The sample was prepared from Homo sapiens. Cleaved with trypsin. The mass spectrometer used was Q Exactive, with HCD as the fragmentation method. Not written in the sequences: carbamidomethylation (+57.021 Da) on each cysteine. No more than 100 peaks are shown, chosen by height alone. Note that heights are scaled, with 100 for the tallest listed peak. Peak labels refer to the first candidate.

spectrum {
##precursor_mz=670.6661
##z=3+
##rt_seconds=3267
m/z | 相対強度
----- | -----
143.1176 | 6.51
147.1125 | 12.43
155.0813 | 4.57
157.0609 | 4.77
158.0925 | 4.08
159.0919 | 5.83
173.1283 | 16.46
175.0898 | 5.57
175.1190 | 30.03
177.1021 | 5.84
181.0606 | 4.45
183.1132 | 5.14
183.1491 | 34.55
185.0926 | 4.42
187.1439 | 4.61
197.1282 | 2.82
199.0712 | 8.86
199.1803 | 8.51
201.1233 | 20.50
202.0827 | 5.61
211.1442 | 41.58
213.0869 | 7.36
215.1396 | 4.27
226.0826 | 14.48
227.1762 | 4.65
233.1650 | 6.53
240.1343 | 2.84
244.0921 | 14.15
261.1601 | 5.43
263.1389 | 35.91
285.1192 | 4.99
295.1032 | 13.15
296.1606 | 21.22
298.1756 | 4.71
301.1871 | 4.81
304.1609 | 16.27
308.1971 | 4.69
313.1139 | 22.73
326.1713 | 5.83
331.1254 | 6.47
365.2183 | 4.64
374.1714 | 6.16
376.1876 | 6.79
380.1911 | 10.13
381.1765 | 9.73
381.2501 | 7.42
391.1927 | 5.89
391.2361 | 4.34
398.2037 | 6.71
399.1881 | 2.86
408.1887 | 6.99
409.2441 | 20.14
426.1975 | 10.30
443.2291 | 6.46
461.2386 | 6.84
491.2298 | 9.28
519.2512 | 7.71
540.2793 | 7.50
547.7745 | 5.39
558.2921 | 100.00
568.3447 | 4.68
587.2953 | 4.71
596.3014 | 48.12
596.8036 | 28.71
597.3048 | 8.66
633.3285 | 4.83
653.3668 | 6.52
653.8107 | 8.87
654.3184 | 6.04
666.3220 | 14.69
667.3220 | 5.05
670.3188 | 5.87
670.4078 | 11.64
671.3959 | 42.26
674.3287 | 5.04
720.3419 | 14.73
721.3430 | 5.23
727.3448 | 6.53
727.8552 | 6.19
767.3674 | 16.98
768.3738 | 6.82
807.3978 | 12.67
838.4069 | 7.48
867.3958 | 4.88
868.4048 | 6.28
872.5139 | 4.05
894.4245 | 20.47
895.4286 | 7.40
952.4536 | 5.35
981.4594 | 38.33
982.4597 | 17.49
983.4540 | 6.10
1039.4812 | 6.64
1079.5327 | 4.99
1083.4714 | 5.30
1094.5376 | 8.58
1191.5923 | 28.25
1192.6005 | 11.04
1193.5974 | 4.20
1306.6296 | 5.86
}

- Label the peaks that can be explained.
  y1-NH3 158.0925, y1 175.1190, b2-H2O 226.0826, b2 244.0921, int(PLS) 298.1756, y2 304.1609, b3-H2O 313.1139, int(DPL) 326.1713, b3 331.1254, int(LFD) 376.1876, b4-H2O 426.1975, y9 2+ 491.2298, y10 2+ 547.7745, y11-H2O 2+ 587.2953, y11 2+ 596.3014, y11 2+ iso1 596.8036, y11 2+ iso2 597.3048, y5 633.3285, y12 2+ 653.8107, y12 2+ iso1 654.3184, y13 2+ 727.3448, y7 807.3978, y8 894.4245, y8 iso1 895.4286, y9 981.4594, y9 iso1 982.4597, y10 1094.5376, y11 1191.5923, y11 iso1 1192.6005, y11 iso2 1193.5974, y12 1306.6296

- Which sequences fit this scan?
  ENSLLFDPLSSSSSNKER, very high, 99%